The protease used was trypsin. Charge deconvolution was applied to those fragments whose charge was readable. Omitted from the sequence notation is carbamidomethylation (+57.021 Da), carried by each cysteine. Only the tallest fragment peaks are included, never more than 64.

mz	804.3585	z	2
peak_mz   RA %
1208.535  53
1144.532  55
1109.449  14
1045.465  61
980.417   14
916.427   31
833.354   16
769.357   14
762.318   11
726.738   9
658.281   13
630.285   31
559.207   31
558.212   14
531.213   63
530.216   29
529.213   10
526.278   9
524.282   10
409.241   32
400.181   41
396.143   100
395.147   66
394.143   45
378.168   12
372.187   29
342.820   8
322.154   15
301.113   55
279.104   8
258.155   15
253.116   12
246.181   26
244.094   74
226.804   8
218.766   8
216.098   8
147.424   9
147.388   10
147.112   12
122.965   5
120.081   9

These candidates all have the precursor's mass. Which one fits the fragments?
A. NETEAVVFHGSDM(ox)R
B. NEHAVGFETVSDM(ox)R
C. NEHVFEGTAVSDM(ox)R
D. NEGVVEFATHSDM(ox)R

D

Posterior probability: 99%
Assigned peaks:
322.15 → y2
762.32 → y6
833.35 → y7
980.42 → y8
1109.45 → y9
1208.54 → y10
244.09 → b2
301.11 → b3
400.18 → b4
258.16 → y2-64
769.36 → y7-64
916.43 → y8-64
1045.47 → y9-64
1144.53 → y10-64
216.10 → a2
372.19 → a4
120.08 → F immonium